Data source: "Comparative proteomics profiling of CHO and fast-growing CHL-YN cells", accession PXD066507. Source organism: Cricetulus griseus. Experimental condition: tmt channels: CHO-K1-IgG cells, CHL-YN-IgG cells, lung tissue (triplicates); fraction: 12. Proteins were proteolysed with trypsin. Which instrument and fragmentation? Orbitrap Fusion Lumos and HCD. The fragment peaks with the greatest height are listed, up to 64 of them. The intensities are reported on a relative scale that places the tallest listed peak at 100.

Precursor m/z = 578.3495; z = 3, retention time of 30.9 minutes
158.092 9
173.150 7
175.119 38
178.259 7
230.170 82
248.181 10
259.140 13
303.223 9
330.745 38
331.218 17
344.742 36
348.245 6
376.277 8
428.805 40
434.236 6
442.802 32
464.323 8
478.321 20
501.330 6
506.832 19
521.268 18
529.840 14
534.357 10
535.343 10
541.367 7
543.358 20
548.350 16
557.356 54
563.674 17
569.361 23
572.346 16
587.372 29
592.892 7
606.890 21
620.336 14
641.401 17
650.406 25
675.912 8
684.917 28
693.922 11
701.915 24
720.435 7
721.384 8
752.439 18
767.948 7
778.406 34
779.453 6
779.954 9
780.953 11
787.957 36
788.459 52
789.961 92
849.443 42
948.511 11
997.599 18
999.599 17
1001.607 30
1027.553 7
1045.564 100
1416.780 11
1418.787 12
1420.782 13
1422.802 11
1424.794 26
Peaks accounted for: 175.119 = y_1; 434.236 = y_4; 521.268 = y_5; 620.336 = y_6; 721.384 = y_7; 778.406 = y_8; 849.443 = y_9; 948.511 = y_10; 1045.564 = y_11; 701.915 = y_12^2; 331.218 = b_1; 344.742 = b_2^2; 442.802 = b_4^2; 478.321 = b_5^2; 506.832 = b_6^2; 557.356 = b_7^2; 606.890 = b_8^2; 650.406 = b_9^2; 693.922 = b_10^2; 158.092 = y_1-NH3; 259.140 = y_2-NH3; 1027.553 = y_11-H2O; 548.350 = b_7-H2O^2; 641.401 = b_9-H2O^2; 684.917 = b_10-H2O^2; 720.435 = b_11-H2O^2; 303.223 = a_1; 572.346 = p-H2O^3; 230.170 = whole tag
Interpretation: [TMT6plex]-TK[TMT6plex]PVAGTVSSATR, 0.99
Elemental formula: C69[13C]8H135N19[15N]2O23 | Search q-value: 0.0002